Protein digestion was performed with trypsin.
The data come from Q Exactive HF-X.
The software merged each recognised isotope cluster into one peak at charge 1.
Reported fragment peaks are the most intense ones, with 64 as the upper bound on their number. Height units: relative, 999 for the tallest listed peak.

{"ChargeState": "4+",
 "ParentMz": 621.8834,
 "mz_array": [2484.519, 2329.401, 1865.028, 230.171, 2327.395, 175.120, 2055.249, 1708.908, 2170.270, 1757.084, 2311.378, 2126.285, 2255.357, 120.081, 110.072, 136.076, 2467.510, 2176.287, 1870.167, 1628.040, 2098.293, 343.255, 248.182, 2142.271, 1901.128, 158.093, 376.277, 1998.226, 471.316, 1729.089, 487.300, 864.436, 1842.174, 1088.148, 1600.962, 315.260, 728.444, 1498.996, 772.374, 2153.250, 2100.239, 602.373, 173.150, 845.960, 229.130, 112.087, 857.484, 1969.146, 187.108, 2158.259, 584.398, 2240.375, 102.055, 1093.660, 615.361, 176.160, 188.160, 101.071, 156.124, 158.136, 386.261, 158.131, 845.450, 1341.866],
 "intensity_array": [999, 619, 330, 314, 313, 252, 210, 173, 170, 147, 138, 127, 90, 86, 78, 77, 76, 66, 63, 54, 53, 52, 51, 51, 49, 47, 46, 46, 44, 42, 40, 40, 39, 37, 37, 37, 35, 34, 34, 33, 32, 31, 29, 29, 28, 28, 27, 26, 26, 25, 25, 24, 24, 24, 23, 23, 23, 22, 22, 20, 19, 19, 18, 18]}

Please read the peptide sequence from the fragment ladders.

Precursor m/z 621.8834 at 4+ works out to 2483.504 Da neutral mass.

y series, read from the C-terminus, starting from water plus a proton (19.018):
y1 175.120: +156.102 = R
y? 487.300: +312.180 = a stretch that the mass alone does not identify
y? 615.361: +128.061 = Q
y? 728.444: +113.083 = L/I
y? 857.484: +129.040 = E
y? 1901.128: +1043.644 = a stretch that the mass alone does not identify
y? 2142.271: +241.143 = a mass that would fit L/I + Q
Step from the last y ion to MH+: 342.24 = L/I with the terminal +229.16

b ions read from the N-terminal end; the starting point is a proton (1.007):
b1 343.255: +342.248 = L/I with the terminal +229.16
b2 471.316: +128.061 = Q
b3 584.398: +113.082 = L/I
b? 1498.996: +914.598 = a stretch that the mass alone does not identify
b? 1628.040: +129.044 = E
b? 1757.084: +129.044 = E
b? 1870.167: +113.083 = L/I
b? 1998.226: +128.059 = Q
b? 2055.249: +57.023 = G
b? 2126.285: +71.036 = A
MH+ less water exceeds the last b ion by 340.22, corresponding to a stretch that the mass alone does not identify

Across the two ladders, b 2126.285 to the complement of y 175.120: 184.11 = a mass that would fit A + L/I

So far the sequence reads [TMT6plex]-LQL<914.598>EELQGA<184.11>R, with masses in place of the unread parts. Read L as L or I.

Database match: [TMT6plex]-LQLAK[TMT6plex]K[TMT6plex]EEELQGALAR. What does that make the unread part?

- AK[TMT6plex]K[TMT6plex]E: calculated 914.595, observed 914.598
- LA: calculated 184.121, observed 184.11
Whole peptide: calculated 2483.504 Da, measured 2483.504.

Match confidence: 99%
Peak annotations:
2484.52 → precursor
230.17 → whole tag
175.12 → y1
2055.25 → b12
1757.08 → b9
2126.29 → b13
1870.17 → b10
1628.04 → b8
2098.29 → a13
343.26 → b1
2142.27 → y15
1901.13 → y13
158.09 → y1-NH3
1998.23 → b11
471.32 → b2
1729.09 → a9
487.30 → y5
1842.17 → a10
315.26 → a1
728.44 → y7
1499.00 → b7
229.13 → y2-NH3
112.09 → imm. R-NH3
857.48 → y8
584.40 → b3
102.06 → imm. E
615.36 → y6
101.07 → imm. Q